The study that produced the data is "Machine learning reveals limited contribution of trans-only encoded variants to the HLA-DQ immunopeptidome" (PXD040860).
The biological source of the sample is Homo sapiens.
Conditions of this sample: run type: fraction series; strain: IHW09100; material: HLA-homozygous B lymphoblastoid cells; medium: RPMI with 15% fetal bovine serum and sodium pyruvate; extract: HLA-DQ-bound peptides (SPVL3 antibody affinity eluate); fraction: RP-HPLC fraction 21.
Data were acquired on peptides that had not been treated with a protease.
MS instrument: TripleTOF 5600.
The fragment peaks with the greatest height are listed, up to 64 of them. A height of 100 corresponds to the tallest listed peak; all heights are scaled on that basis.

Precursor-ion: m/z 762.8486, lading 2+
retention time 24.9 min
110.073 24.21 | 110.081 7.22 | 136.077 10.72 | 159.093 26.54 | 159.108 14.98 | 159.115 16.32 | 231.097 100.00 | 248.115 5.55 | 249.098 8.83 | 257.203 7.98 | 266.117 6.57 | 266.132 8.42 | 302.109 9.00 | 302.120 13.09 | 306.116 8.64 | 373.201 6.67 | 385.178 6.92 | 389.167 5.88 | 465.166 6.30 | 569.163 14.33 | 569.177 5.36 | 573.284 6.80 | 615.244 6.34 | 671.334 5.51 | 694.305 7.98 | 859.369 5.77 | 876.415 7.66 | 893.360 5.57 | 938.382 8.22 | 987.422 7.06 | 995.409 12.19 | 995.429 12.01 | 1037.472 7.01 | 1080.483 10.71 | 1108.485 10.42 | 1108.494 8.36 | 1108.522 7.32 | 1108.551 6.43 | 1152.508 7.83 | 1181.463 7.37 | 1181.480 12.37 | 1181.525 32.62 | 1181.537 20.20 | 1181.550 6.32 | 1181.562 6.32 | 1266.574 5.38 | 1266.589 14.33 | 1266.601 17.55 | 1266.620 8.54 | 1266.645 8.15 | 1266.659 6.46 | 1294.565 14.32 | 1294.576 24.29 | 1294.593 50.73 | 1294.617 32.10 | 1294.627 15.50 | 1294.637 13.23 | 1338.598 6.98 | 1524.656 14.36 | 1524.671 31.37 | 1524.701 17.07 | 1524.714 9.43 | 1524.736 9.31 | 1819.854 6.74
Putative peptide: SVWDYAHQHGIPD - very strong
Modified residues: none; Chemical formula: C69H93N19O21; Theoretical neutral mass: 1523.6793 Da; Precursor error: +2.2 ppm; Matched intensity: 41%; Backbone bonds with an ion: 7 of 12; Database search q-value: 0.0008; Source protein: Cathepsin Z (CTSZ, Q9UBR2); Location: 139-151; Organism: Homo sapiens; Measured neutral mass: 1523.683 Da; Residues whose order the peaks leave open: S1-V2, Y5-H7, H9-G10, P12-D13
Fragment assignments:
110.073 24.21 (H immonium) | 110.081 7.22 (unassigned) | 136.077 10.72 (Y immonium) | 159.093 26.54 (W immonium) | 159.108 14.98 (unassigned) | 159.115 16.32 (a2) | 231.097 100.00 (y2) | 248.115 5.55 (unassigned) | 249.098 8.83 (unassigned) | 257.203 7.98 (unassigned) | 266.117 6.57 (unassigned) | 266.132 8.42 (unassigned) | 302.109 9.00 (unassigned) | 302.120 13.09 (unassigned) | 306.116 8.64 (unassigned) | 373.201 6.67 (unassigned) | 385.178 6.92 (unassigned) | 389.167 5.88 (unassigned) | 465.166 6.30 (unassigned) | 569.163 14.33 (unassigned) | 569.177 5.36 (unassigned) | 573.284 6.80 (unassigned) | 615.244 6.34 (unassigned) | 671.334 5.51 (unassigned) | 694.305 7.98 (unassigned) | 859.369 5.77 (b7) | 876.415 7.66 (unassigned) | 893.360 5.57 (unassigned) | 938.382 8.22 (unassigned) | 987.422 7.06 (b8) | 995.409 12.19 (unassigned) | 995.429 12.01 (unassigned) | 1037.472 7.01 (y9) | 1080.483 10.71 (unassigned) | 1108.485 10.42 (unassigned) | 1108.494 8.36 (unassigned) | 1108.522 7.32 (unassigned) | 1108.551 6.43 (unassigned) | 1152.508 7.83 (y10) | 1181.463 7.37 (unassigned) | 1181.480 12.37 (unassigned) | 1181.525 32.62 (b10) | 1181.537 20.20 (unassigned) | 1181.550 6.32 (unassigned) | 1181.562 6.32 (unassigned) | 1266.574 5.38 (unassigned) | 1266.589 14.33 (unassigned) | 1266.601 17.55 (a11) | 1266.620 8.54 (unassigned) | 1266.645 8.15 (unassigned) | 1266.659 6.46 (unassigned) | 1294.565 14.32 (unassigned) | 1294.576 24.29 (unassigned) | 1294.593 50.73 (b11) | 1294.617 32.10 (unassigned) | 1294.627 15.50 (unassigned) | 1294.637 13.23 (unassigned) | 1338.598 6.98 (y11) | 1524.656 14.36 (unassigned) | 1524.671 31.37 (precursor) | 1524.701 17.07 (unassigned) | 1524.714 9.43 (unassigned) | 1524.736 9.31 (unassigned) | 1819.854 6.74 (unassigned)